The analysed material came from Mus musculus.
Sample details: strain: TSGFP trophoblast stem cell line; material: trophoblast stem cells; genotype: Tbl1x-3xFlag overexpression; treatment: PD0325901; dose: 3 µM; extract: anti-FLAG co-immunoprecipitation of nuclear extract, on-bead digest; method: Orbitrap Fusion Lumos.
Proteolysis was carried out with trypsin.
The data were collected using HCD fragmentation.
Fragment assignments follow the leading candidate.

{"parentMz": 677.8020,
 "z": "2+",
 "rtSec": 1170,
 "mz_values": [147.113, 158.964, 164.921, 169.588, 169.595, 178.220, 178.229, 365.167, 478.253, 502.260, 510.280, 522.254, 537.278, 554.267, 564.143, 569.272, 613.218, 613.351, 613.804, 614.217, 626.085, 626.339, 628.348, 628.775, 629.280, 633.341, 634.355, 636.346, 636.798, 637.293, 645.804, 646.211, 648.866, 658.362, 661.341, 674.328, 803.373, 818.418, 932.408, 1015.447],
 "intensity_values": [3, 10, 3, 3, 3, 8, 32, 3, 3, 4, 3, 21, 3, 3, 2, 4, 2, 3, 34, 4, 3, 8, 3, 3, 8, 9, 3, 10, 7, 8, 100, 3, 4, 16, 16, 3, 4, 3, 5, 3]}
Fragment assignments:
147.113  y1
674.328  b5
803.373  b6
932.408  b7
1015.447  b8-CH4SO
645.804  precursor-CH4SO^2
Potential peptides: {"RM[Oxidation]QEIEEM[Oxidation]EK": "90%"}
Modifications: oxidation on M2 and oxidation on M8
Formula: C53H91N15O22S2
Precursor error: -0.7 ppm
Share of listed intensity explained: 32%
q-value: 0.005
Protein match: SRSF protein kinase 1 (Srpk1, O70551)
Species: Mus musculus
Measured neutral mass: 1353.589 Da